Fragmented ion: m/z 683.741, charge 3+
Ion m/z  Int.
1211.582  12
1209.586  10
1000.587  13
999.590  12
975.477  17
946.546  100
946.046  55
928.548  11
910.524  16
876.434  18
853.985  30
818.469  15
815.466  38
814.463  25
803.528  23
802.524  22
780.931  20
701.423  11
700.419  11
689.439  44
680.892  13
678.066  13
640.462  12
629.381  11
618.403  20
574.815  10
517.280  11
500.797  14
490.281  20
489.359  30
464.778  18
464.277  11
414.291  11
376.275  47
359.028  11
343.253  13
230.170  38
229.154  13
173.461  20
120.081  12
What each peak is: none
Candidates: no confident match

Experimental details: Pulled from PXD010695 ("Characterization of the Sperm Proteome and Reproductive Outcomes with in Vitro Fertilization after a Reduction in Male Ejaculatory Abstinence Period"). The origin of the sample is Homo sapiens. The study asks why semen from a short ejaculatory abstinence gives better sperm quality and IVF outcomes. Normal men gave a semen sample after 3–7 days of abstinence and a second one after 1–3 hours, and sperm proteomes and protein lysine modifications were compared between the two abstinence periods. The sample: material: sperm from semen; clinical group: normal. Digest: trypsin. The mass spectrometer used was Orbitrap Fusion, with HCD as the fragmentation method.